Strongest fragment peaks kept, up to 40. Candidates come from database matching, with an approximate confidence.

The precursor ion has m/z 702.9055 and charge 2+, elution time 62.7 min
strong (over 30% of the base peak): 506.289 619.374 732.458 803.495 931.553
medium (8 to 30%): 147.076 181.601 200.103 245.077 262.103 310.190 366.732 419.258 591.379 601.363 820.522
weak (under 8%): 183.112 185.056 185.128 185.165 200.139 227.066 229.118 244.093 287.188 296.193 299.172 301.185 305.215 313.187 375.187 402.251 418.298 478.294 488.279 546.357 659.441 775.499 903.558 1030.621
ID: [TMTpro]-NSILAQVLDQ, probability 0.99
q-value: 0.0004
Neutral mass: 1403.796 Da
Termini: one end was not made by the enzyme
Annotation: 147.076 is y1 +Q | 262.103 is y2 +D | 375.187 is y3 +L | 419.258 is b1 +[TMTpro]-N | 506.289 is b2 +S | 619.374 is b3 +I | 732.458 is b4 +L | 803.495 is b5 +A | 931.553 is b6 +Q | 1030.621 is b7 +V | 244.093 is y2-H2O | 245.077 is y2-NH3 | 488.279 is b2-H2O | 601.363 is b3-H2O | 478.294 is a2 | 591.379 is a3 | 775.499 is a5 | 903.558 is a6 | 185.128 is int(LA) | 200.103 is int(AQ) | 229.118 is int(LD) | 299.172 is int(AQV) | 313.187 is int(LAQ) | 305.215 is intact tag

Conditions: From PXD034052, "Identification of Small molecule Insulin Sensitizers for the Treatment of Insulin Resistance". In terms of species, the sample is from Mus musculus. Sample details: multiplex: pooled TMTpro-16plex channels of mixed experimental conditions. Digestion protease: trypsin. Peptides were fragmented with HCD and the spectra were recorded on Orbitrap Eclipse.